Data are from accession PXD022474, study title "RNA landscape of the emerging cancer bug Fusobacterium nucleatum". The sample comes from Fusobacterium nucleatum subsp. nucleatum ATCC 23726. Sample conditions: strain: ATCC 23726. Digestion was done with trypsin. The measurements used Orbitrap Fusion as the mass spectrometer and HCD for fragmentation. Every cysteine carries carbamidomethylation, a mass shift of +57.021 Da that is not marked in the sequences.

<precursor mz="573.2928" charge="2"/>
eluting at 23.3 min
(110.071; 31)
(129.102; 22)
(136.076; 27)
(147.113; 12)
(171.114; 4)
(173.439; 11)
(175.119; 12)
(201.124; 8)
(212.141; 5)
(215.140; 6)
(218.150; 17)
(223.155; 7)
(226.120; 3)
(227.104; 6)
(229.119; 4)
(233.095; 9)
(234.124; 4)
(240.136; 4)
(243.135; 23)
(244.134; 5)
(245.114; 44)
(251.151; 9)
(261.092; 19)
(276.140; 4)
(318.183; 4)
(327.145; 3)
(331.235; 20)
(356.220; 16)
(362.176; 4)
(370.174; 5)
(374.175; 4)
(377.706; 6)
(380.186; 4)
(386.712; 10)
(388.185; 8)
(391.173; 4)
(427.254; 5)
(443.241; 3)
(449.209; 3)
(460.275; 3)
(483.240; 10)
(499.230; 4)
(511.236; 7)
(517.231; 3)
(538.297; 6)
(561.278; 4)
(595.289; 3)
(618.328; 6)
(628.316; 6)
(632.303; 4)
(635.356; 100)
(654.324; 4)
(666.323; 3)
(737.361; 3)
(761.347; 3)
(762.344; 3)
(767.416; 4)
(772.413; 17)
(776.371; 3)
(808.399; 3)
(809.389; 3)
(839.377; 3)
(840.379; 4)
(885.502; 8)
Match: MELHPYTVR
Match probability: 0.98
Molecular formula: C51H80N14O14S
Monoisotopic mass: 1144.5699 Da
Organism: Fusobacterium nucleatum
Observed mass: 1144.571 Da
Peak labels: 110.071 is H immonium | 136.076 is Y immonium | 175.119 is y1 | 201.124 is TV internal | 215.140 is EL-CO internal | 223.155 is LH-CO internal | 233.095 is a2 | 243.135 is EL internal | 251.151 is LH internal | 261.092 is b2 | 318.183 is y5++ | 362.176 is PYT internal | 374.175 is b3 | 377.706 is y6-H2O++ | 386.712 is y6++ | 483.240 is a4 | 499.230 is HPYT internal | 511.236 is b4 | 538.297 is y4 | 618.328 is y5-NH3 | 635.356 is y5 | 772.413 is y6 | 885.502 is y7